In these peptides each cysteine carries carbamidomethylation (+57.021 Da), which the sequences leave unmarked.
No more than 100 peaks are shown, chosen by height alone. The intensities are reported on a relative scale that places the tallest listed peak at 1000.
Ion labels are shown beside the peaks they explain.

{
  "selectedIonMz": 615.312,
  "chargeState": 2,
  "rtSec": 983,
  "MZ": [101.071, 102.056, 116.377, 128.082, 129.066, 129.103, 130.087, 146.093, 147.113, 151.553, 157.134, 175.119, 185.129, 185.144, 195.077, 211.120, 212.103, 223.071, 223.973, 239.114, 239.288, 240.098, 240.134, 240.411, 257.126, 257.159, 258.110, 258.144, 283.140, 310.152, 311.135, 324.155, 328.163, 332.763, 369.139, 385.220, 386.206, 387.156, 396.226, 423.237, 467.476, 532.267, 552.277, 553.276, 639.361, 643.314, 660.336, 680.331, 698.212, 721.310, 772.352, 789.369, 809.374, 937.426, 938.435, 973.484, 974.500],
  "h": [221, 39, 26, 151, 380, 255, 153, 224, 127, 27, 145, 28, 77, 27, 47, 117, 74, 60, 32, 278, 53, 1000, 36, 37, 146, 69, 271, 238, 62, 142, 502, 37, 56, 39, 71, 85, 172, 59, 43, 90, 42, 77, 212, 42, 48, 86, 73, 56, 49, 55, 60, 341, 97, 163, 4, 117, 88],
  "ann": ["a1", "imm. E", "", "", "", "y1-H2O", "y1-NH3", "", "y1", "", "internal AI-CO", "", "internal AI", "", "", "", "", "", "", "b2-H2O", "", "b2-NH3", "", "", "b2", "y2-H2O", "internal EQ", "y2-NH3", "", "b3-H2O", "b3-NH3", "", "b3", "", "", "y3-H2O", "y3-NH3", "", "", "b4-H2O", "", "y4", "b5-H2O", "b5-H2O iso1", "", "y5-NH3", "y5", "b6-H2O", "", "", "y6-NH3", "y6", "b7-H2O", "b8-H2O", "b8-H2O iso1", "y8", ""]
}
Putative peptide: QQAIEQEQQK
Confidence: secure
Modifications: none | Elemental formula: C50H84N16O20 | Calculated monoisotopic mass: 1228.6048 Da | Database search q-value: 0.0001 | Source protein: Helix-turn-helix domain-containing protein (FUT82_01315, A0AAE6IRB6) | Neutral mass: 1228.609 Da

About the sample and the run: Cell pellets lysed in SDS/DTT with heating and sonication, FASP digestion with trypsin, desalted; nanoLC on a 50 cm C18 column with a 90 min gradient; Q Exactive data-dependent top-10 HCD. Sample conditions: material: cell pellet. Peptides were produced with trypsin as the protease. Acquisition was done on Q Exactive.